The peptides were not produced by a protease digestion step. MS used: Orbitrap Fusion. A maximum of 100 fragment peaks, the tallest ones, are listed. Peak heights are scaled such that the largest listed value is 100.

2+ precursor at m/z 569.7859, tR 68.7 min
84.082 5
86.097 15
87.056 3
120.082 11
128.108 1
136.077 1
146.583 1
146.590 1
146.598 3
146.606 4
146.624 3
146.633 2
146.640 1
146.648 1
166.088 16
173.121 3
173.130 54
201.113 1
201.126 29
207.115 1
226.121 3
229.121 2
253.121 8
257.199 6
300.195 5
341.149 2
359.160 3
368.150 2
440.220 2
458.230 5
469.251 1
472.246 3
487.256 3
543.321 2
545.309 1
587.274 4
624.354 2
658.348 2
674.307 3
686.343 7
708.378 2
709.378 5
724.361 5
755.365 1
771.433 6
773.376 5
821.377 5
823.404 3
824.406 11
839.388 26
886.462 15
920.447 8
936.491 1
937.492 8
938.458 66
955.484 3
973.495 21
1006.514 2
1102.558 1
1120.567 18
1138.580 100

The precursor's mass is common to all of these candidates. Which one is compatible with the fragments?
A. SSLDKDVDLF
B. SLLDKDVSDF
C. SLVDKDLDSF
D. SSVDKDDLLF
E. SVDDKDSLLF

C, that is, SLVDKDLDSF. Matched fragment ions of the b and y series: 2 for A, 6 for B, 13 for C, 2 for D and 2 for E.

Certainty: 99%
Marked peaks: Imm-K-NH3 = 84.082; Imm-L/I = 86.097; Imm-F = 120.082; y1 = 166.088; a2 = 173.130; b2 = 201.126; int DL = 229.121; y2 = 253.121; b3 = 300.195; int DKD = 359.160; y3 = 368.150; int VDKD = 458.230; int DKDL = 472.246; b9++ = 487.256; b5 = 543.321; b6 = 658.348; y6 = 724.361; b7 = 771.433; y7-H2O = 821.377; y7 = 839.388; b8 = 886.462; y8-H2O = 920.447; y8 = 938.458; b9-H2O = 955.484; b9 = 973.495; parent = 1138.580